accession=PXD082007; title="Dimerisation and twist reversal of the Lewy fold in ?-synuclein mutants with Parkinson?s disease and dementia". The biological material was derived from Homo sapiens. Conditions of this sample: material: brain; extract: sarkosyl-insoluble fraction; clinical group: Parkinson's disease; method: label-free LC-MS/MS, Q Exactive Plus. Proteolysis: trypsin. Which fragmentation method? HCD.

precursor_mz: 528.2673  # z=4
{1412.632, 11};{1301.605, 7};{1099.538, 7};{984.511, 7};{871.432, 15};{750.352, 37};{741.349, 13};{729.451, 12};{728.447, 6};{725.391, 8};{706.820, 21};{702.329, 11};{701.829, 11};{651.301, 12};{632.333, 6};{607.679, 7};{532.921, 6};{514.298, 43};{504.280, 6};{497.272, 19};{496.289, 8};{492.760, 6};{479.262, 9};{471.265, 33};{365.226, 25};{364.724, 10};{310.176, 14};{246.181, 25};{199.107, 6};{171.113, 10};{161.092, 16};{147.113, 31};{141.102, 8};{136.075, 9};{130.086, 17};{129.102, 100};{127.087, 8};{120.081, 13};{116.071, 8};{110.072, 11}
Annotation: 120.081 immonium F, 129.102 y1-H2O, 130.086 y1-NH3, 136.075 immonium Y, 147.113 y1, 171.113 PT-CO internal, 199.107 PT internal, 310.176 y2, 492.760 y7 2+, 496.289 b5-H2O, 497.272 b5-NH3, 514.298 b5, 532.921 y13 3+, 651.301 y10 2+, 701.829 y11 2+, 702.329 y11 2+ isotope, 741.349 y12-H2O 2+, 750.352 y12 2+, 871.432 y6, 984.511 y7, 1099.538 y8, 1301.605 y10
Best candidate: KTVQGPPTSDDIFEREYK (near certain, 99%)
PTMs: none; Formula: C93H144N24O32; Calculated monoisotopic mass: 2109.0378 Da; Precursor mass error: +1.1 ppm; Intensity explained: 63%; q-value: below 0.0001; Organism: Homo sapiens; Neutral mass: 2109.040 Da; Residues the ladder does not order: K1-G5, S9-D10, F13-E16